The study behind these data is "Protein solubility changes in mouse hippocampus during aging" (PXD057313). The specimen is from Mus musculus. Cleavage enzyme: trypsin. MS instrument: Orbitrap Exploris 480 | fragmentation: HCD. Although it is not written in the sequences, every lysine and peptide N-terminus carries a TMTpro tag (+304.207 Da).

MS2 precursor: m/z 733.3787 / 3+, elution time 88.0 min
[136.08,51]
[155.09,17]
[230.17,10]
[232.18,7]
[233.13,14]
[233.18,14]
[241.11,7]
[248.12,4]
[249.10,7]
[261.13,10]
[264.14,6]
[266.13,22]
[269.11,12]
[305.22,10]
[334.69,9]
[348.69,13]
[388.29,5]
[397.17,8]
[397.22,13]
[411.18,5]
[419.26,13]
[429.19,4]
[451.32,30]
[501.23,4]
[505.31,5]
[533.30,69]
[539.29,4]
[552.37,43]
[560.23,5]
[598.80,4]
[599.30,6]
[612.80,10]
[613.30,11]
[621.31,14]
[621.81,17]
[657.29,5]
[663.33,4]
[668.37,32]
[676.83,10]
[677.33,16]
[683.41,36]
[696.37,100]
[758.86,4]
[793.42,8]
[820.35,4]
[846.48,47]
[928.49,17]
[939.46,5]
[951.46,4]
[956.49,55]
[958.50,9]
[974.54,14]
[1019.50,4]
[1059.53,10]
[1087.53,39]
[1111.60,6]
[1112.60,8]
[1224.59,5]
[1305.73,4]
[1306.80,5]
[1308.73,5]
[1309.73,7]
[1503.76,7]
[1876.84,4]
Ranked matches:
- NNYPYMHQYMTK | 99%
Modifications: only the fixed ones
Elemental formula: C87[13C]14H150N20[15N]4O26S2
Error: +9.0 ppm
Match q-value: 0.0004
From protein: Glutamate receptor ionotropic, NMDA 2A (Grin2a, P35436)
Protein positions: 696-707
Measured neutral mass: 2197.114 Da
Assignments: y1 +K = 451.32, y2 +T = 552.37, y3 +M = 683.41, y4 +Y = 846.48, y5 +Q = 974.54, y6 +H = 1111.60, b1 +N = 419.26, b2 +N = 533.30, b3 +Y = 696.37, b4 +P = 793.42, b5 +Y = 956.49, b6 +M = 1087.53, b7 +H = 1224.59, b7²⁺ = 612.80, b8²⁺ +Q = 676.83, b5-NH3 = 939.46, a2 = 505.31, a3 = 668.37, a5 = 928.49, a6 = 1059.53, internal YP-CO = 233.13, internal MH-CO = 241.11, internal YP = 261.13, internal HQ = 266.13, internal MH = 269.11, internal MHQ = 397.17, internal HQY = 429.19, internal YMHQ = 560.23, internal PYMHQ = 657.29, internal PYMHQY = 820.35, imm(Y) = 136.08, intact tag = 305.22, b7²⁺ 13C = 613.30, b8²⁺ 13C = 677.33, y6 13C = 1112.60